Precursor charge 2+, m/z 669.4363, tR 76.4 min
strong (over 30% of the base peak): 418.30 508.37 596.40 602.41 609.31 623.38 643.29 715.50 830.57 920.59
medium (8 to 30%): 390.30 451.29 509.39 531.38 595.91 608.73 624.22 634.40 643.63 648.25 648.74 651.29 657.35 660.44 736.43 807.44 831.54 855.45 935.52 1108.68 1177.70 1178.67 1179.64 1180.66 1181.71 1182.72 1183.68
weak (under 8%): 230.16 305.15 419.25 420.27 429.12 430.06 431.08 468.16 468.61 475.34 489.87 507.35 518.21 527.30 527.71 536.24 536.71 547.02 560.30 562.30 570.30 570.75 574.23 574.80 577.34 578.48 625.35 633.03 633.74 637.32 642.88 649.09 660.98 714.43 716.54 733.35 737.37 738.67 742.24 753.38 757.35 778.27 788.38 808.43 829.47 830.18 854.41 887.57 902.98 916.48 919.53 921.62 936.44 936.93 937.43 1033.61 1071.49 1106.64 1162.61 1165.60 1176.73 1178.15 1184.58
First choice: [TMTpro]-ILALDGK[TMTpro]
Match confidence: 0.99
Not ruled out: none close
Elemental formula: C49[13C]14H110N10[15N]4O16
Monoisotopic mass: 1336.8575 Da
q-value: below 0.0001
Protein match: Succinate--CoA ligase [ADP-forming] subunit beta (sucC, A0A291QEH8)
Location: 202-208
Stretches of unproven order: none
Annotation: 390.30 a1+ | 418.30 b1+ | 419.25 b1+ 13C | 451.29 y1+ | 508.37 y2+ | 509.39 y2+ 13C | 531.38 b2+ | 602.41 b3+ | 623.38 y3+ | 624.22 y3+ 13C | 660.44 p-H2O++ | 715.50 b4+ | 716.54 b4+ 13C | 736.43 y4+ | 737.37 y4+ 13C | 807.44 y5+ | 808.43 y5+ 13C | 830.57 b5+ | 831.54 b5+ 13C | 887.57 b6+ | 920.59 y6+ | 921.62 y6+ 13C

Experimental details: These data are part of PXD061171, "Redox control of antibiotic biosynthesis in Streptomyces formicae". The sample analysed here came from Streptomyces formicae. Sample details: material: whole-cell biomass; medium: SFM agar; time: 5 days growth. Proteolysis was carried out with trypsin. Fragmentation was carried out by CID, with Orbitrap Eclipse as the instrument. The fragment scans are low resolution (about ±0.5 m/z).